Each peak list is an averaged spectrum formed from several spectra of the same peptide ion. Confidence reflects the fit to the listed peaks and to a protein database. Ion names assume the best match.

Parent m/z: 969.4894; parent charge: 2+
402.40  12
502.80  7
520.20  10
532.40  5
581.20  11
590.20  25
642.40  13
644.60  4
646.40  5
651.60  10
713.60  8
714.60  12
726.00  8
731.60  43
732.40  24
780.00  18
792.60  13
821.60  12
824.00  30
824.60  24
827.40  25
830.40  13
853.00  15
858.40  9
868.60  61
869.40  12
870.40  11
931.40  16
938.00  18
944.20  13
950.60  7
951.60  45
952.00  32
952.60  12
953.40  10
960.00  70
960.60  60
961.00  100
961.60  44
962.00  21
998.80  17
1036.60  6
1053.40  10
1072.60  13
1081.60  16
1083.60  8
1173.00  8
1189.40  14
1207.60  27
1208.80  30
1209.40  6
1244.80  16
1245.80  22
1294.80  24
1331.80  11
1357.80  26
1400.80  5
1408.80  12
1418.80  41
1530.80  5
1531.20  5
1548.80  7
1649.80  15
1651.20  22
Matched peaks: 402.40 is y3 +INR, 644.60 is y5 +LE, 731.60 is y6 +S, 868.60 is y7 +H, 1081.60 is y9 +NV, 1244.80 is y10 +Y, 1331.80 is y11 +S, 1418.80 is y12 +S, 824.00 is y14++ +VE, 1207.60 is b10, 1294.80 is b11 +S, 1649.80 is b14 +LEI, 713.60 is y6-H2O, 714.60 is y6-NH3, 950.60 is y8-NH3, 532.40 is y9-H2O++, 1400.80 is y12-H2O, 1530.80 is y13-NH3, 960.00 is precursor-H2O++, 732.40 is y6 M+1, 869.40 is y7 M+1
Candidate sequences:
- YKVESSYNVHSLEINR (almost certain)
Mods: none
Molecular formula: C85H132N24O28
Explained intensity: 36%
Bonds covered: 10 of 15
Residues the ladder does not order: Y1-K2, V3-E4, N8-V9, L12-E13, N15-R16

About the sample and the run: In terms of species, the sample is from Danio rerio. Fragmentation = CID. Fragment masses are of low resolution, good to about 0.5 m/z.